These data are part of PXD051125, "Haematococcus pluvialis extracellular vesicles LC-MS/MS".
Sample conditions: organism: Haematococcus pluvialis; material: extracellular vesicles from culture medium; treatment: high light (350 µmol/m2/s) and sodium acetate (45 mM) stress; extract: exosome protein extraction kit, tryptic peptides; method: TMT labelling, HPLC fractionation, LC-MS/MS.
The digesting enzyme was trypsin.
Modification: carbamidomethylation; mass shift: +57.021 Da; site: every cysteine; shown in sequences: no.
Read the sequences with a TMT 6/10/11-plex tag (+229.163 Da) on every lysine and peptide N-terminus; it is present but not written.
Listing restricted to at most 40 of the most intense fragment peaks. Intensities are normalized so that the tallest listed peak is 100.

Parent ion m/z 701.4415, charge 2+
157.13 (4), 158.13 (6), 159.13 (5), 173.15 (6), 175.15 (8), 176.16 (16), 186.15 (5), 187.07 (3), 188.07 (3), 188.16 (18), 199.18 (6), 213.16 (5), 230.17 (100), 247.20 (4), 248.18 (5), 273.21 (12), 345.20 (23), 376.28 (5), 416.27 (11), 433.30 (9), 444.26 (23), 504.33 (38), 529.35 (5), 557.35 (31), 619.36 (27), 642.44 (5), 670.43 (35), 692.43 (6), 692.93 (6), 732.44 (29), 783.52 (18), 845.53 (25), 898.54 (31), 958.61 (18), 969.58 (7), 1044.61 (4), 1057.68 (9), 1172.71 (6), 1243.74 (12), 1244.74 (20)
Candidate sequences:
* DVLLLDAGK, 0.99
Modifications: only the fixed ones; Molecular formula: C58[13C]8H114N12[15N]2O18; Mass error: +2.8 ppm; Intensity explained: 76%; Bonds covered: 8 of 8; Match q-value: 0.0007; Observed mass: 1400.868 Da
Assignments:
157.13 4 ?
158.13 6 ?
159.13 5 ?
173.15 6 ?
175.15 8 ?
176.16 16 ?
186.15 5 ?
187.07 3 int(DA)
188.07 3 ?
188.16 18 ?
199.18 6 ?
213.16 5 int(VL)
230.17 100 whole tag
247.20 4 ?
248.18 5 ?
273.21 12 ?
345.20 23 b(1)
376.28 5 y(1)
416.27 11 a(2)
433.30 9 y(2)
444.26 23 b(2)
504.33 38 y(3)
529.35 5 ?
557.35 31 b(3)
619.36 27 y(4)
642.44 5 a(4)
670.43 35 b(4)
692.43 6 parent-H2O(2+)
692.93 6 parent-H2O(2+) iso1
732.44 29 y(5)
783.52 18 b(5)
845.53 25 y(6)
898.54 31 b(6)
958.61 18 y(7)
969.58 7 b(7)
1044.61 4 ?
1057.68 9 y(8)
1172.71 6 ?
1243.74 12 ?
1244.74 20 ?